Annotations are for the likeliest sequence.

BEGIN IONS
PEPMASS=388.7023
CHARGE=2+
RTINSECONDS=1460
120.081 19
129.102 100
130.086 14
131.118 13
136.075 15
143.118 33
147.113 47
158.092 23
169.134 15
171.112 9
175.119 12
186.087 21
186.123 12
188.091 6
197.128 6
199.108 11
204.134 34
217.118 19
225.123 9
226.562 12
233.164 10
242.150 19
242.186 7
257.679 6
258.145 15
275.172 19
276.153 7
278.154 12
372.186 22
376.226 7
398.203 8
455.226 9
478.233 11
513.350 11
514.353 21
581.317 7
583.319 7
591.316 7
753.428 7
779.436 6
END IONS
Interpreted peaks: y1-H2O = 129.102; y1-NH3 = 130.086; y1 = 147.113; a2 = 158.092; b2 = 186.087; y2 = 278.154; y4 = 478.233; y5 = 591.316
Peptide call: NALAEMK
Assignment confidence: 95%
Other candidates: none close
Chemical formula: C32H57N9O11S | Precursor mass error: +0.3 ppm | Matched intensity: 36% | Backbone bonds with an ion: 4 of 6 | Species: Fervidobacterium pennivorans | Neutral mass: 775.390 Da | Termini: one end was not made by the enzyme

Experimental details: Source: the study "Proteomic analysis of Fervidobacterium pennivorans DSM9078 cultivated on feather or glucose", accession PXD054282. Taxon: Fervidobacterium pennivorans DSM 9078. Cleavage enzyme: trypsin. Instrument | Orbitrap Exploris 480.